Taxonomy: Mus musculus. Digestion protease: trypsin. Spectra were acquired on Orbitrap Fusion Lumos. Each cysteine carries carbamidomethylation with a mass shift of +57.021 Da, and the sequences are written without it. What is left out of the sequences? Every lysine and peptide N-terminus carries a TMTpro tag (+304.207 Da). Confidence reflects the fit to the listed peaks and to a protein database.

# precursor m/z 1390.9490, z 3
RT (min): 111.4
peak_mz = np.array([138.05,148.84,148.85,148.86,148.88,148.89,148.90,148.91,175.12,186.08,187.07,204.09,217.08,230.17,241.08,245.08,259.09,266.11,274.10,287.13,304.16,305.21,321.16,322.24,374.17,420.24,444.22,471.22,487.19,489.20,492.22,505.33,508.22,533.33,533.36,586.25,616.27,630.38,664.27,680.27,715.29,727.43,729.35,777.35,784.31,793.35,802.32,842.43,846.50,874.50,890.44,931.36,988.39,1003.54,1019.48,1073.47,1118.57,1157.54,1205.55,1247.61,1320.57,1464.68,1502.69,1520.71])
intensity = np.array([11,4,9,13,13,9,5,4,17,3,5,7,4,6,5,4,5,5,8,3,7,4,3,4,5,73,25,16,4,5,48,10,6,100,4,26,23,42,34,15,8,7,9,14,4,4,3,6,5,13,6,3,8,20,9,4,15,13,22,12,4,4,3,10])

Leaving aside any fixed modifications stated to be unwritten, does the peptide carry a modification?
Yes, record oxidation on M19.

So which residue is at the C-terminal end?
Arginine, symbol R.

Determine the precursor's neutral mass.
The calculation (m/z − 1.00728) × 3 returns 4169.825 Da.

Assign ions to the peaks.
y1 +R 175.12, y2 +E 304.16, y4 +GM 492.22, y6 +GD 664.27, y7 +I 777.35, y8 +L 890.44, y9 +E 1019.48, y11 +GE 1205.55, y12 +D 1320.57, b1 +D 420.24, b2 +L 533.33, b3 +P 630.38, b4 +P 727.43, b5 +F 874.50, b6 +E 1003.54, b7 +D 1118.57, b8 +E 1247.61, b11 +SEG 1520.71, y2-NH3 287.13, b11-H2O 1502.69, a2 505.33, a5 846.50, int. EG 187.07, int. ES 217.08, int. EE-H2O 241.08, int. ED 245.08, int. EE 259.09, int. SEG 274.10, int. PFE 374.17, int. PPFE 471.22, int. PFED 489.20, int. PPFED 586.25, int. PPFEDE 715.29, whole tag 305.21

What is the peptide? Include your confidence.
#1 DLPPFEDESEGLLGTEGPM[Oxidation]EEEEDGEELIGDGMER, probability 99%

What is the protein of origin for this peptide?
DNA replication licensing factor MCM2 (Mcm2, P97310), residues 45 to 79.